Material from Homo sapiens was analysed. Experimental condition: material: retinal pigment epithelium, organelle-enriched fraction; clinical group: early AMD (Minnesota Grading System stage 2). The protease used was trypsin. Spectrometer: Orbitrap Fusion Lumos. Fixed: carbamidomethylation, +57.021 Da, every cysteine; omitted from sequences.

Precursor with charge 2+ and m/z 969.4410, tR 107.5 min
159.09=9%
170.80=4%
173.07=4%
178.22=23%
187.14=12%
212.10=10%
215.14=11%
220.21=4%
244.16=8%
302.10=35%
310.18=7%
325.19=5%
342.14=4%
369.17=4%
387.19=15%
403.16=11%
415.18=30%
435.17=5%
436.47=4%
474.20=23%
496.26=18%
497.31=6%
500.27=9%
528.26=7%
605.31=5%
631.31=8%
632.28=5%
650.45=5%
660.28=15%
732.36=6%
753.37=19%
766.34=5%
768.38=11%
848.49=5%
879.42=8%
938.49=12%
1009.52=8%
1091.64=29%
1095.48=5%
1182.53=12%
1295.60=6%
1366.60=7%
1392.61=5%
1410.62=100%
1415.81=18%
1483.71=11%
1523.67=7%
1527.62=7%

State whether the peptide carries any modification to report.
The answer is yes: deamidation on N1.

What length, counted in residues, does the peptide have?
It has 17 residues.

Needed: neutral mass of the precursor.
Taking the proton mass 1.00728 off the m/z and then multiplying by 2 gives 1936.867 Da.

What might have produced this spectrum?
1) N[Deamidated]GEIIPMSSEFTPETER, probability 95%

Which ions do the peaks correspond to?
y5 (631.31) | y6 (732.36) | y7 (879.42) | y9 (1095.48) | y10 (1182.53) | y12 (1410.62) | b3 (302.10) | b4 (415.18) | b5 (528.26) | y12-H2O (1392.61) | a4 (387.19) | a5 (500.27) | int. PMSS (403.16)

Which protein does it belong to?
Protein phosphatase 1H (PPM1H, Q9ULR3), residues 296 to 312.

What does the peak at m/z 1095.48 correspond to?
The peak at m/z 1095.48 is assigned to y9, which represents the last 9 residues (SEFTPETER), charge 1+.

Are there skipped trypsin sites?
No.